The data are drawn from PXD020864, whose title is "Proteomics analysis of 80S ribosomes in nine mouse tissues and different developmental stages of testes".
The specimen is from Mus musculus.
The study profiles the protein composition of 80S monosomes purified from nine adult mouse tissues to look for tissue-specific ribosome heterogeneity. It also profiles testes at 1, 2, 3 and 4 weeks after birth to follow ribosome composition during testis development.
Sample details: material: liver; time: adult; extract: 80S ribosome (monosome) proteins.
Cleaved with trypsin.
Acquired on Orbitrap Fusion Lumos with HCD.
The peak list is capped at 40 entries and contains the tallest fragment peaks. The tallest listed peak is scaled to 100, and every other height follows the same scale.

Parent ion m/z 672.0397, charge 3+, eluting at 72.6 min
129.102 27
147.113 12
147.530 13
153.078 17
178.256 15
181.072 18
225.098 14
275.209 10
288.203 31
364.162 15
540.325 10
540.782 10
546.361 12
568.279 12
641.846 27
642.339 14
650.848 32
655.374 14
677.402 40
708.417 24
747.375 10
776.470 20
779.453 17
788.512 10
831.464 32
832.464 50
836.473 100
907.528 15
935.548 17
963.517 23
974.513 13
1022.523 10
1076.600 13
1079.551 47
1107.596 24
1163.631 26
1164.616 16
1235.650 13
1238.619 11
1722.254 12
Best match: [Carbamyl]-LNRLPAAGVGDMVMATVKK (75%) / something unlisted (25%)
Neutral mass: 2013.097 Da
Interpreted peaks: 129.102 a1; 147.113 y1; 275.209 y2; 540.325 b4; 546.361 y5; 677.402 y6; 708.417 b6; 776.470 y7; 779.453 b7; 836.473 b8; 935.548 b9; 1079.551 y10; 1107.596 b11; 1235.650 y12; 1238.619 b12